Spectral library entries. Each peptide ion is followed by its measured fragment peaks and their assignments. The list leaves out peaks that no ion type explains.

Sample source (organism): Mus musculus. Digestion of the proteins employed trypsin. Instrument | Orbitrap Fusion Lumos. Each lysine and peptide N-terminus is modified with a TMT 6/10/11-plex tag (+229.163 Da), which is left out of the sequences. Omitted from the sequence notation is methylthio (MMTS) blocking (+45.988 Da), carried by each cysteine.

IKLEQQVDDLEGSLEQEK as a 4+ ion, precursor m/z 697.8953
m/z=102.055 rel_int=9 label=imm E
m/z=215.139 rel_int=5 label=int LE-CO
m/z=230.170 rel_int=44 label=whole tag
m/z=243.134 rel_int=7 label=int LE
m/z=308.187 rel_int=10 label=y3-H2O++
m/z=376.276 rel_int=55 label=y1+
m/z=463.307 rel_int=6 label=b4-NH3++
m/z=471.823 rel_int=8 label=b4++
m/z=487.308 rel_int=8 label=y2-H2O+
m/z=505.318 rel_int=34 label=y2+
m/z=535.852 rel_int=11 label=b5++
m/z=599.881 rel_int=26 label=b6++
m/z=616.351 rel_int=13 label=y3-NH3+
m/z=633.377 rel_int=37 label=y3+
m/z=649.416 rel_int=17 label=b7++
m/z=706.930 rel_int=18 label=b8++
m/z=744.409 rel_int=8 label=y4-H2O+
m/z=762.420 rel_int=29 label=y4+
m/z=764.443 rel_int=100 label=b9++
m/z=820.984 rel_int=23 label=b10++
m/z=821.486 rel_int=29 label=b10++ 13C
m/z=885.506 rel_int=25 label=b11++
m/z=914.017 rel_int=14 label=b12++
m/z=914.518 rel_int=22 label=b12++ 13C
m/z=948.527 rel_int=32 label=b13-H2O++
m/z=957.533 rel_int=13 label=b13++
How sure: 0.90
Close rivals: KILEQQVDDLEGSLEQEK (prob. 0.05)

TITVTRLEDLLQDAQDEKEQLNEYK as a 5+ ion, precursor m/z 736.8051
m/z=101.071 rel_int=11 label=imm Q
m/z=136.076 rel_int=6 label=imm Y
m/z=230.170 rel_int=38 label=whole tag
m/z=244.093 rel_int=17 label=int QD
m/z=315.130 rel_int=6 label=int QDA
m/z=357.177 rel_int=5 label=int LQD
m/z=376.276 rel_int=54 label=y1+
m/z=539.339 rel_int=50 label=y2+
m/z=572.351 rel_int=7 label=b8++
m/z=602.336 rel_int=6 label=int DEK
m/z=629.864 rel_int=100 label=b9++
m/z=650.375 rel_int=5 label=y3-H2O+
m/z=668.382 rel_int=22 label=y3+
m/z=686.407 rel_int=91 label=b10++
m/z=742.948 rel_int=79 label=b11++
m/z=755.439 rel_int=6 label=y8++
m/z=765.399 rel_int=6 label=y4-NH3+
m/z=782.425 rel_int=27 label=y4+
m/z=806.977 rel_int=23 label=b12++
m/z=819.961 rel_int=9 label=y9++
m/z=843.473 rel_int=5 label=b18+++
m/z=843.804 rel_int=9 label=b18+++ 13C
m/z=855.978 rel_int=8 label=b13-NH3++
m/z=864.491 rel_int=78 label=b13++
m/z=877.474 rel_int=14 label=y10++
m/z=877.975 rel_int=19 label=y10++ 13C
m/z=886.487 rel_int=8 label=b19+++
m/z=895.509 rel_int=8 label=y5+
m/z=900.010 rel_int=20 label=b14++
m/z=929.171 rel_int=18 label=b20+++
m/z=932.491 rel_int=5 label=y11-H2O++
m/z=932.990 rel_int=12 label=y11-NH3++
m/z=941.501 rel_int=12 label=y11++
m/z=977.020 rel_int=5 label=y12++
m/z=1021.549 rel_int=7 label=b16++
m/z=1026.021 rel_int=6 label=y13-NH3++
m/z=1034.535 rel_int=9 label=y13++
How sure: 0.99

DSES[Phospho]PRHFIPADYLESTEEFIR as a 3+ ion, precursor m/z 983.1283
m/z=110.071 rel_int=15 label=imm H
m/z=120.080 rel_int=12 label=imm F
m/z=136.075 rel_int=8 label=imm Y
m/z=175.118 rel_int=28 label=y1+
m/z=230.170 rel_int=29 label=whole tag
m/z=284.124 rel_int=12 label=int PAD
m/z=345.197 rel_int=23 label=b1+
m/z=432.229 rel_int=10 label=b2+
m/z=435.271 rel_int=14 label=y3+
m/z=442.227 rel_int=14 label=b6-H3PO4++
m/z=491.215 rel_int=11 label=b6++
m/z=533.277 rel_int=9 label=a3+
m/z=561.272 rel_int=20 label=b3+
m/z=564.313 rel_int=15 label=y4+
m/z=584.291 rel_int=12 label=b8-H3PO4++
m/z=630.293 rel_int=100 label=b4-H3PO4+
m/z=633.280 rel_int=7 label=b8++
m/z=640.832 rel_int=15 label=b9-H3PO4++
m/z=651.372 rel_int=7 label=int PRHFI
m/z=782.391 rel_int=27 label=b12-H3PO4++
m/z=782.892 rel_int=43 label=b12-H3PO4++ 13C
m/z=831.379 rel_int=6 label=b12++
m/z=881.436 rel_int=18 label=y7+
m/z=1010.477 rel_int=11 label=y8+
m/z=1110.558 rel_int=13 label=y18++
m/z=1123.560 rel_int=9 label=y9+
m/z=1286.625 rel_int=27 label=y10+
m/z=1287.628 rel_int=32 label=y10+ 13C
m/z=1569.741 rel_int=17 label=y13+
m/z=1570.744 rel_int=29 label=y13+ 13C
How sure: 0.99

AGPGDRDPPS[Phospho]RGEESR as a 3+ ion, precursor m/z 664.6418
m/z=112.087 rel_int=4 label=imm R-NH3
m/z=175.118 rel_int=9 label=y1+
m/z=230.170 rel_int=15 label=whole tag
m/z=262.150 rel_int=26 label=y2+
m/z=272.135 rel_int=7 label=int DR
m/z=273.212 rel_int=3 label=a1+
m/z=301.207 rel_int=7 label=b1+
m/z=391.193 rel_int=5 label=y3+
m/z=392.218 rel_int=6 label=b6++
m/z=401.693 rel_int=16 label=y7-H3PO4++
m/z=440.726 rel_int=8 label=b7-H2O++
m/z=449.732 rel_int=76 label=b7++
m/z=489.741 rel_int=14 label=b8-NH3++
m/z=498.746 rel_int=100 label=y9-H3PO4++
m/z=547.734 rel_int=5 label=y9++
m/z=577.257 rel_int=6 label=y5+
m/z=627.330 rel_int=18 label=b5+
m/z=631.983 rel_int=22 label=prec-H3PO4+++
m/z=634.309 rel_int=4 label=y11-H3PO4++
m/z=880.447 rel_int=14 label=b7-H2O+
m/z=898.457 rel_int=79 label=b7+
m/z=978.475 rel_int=3 label=b8-NH3+
m/z=996.485 rel_int=20 label=y9-H3PO4+
How sure: 0.99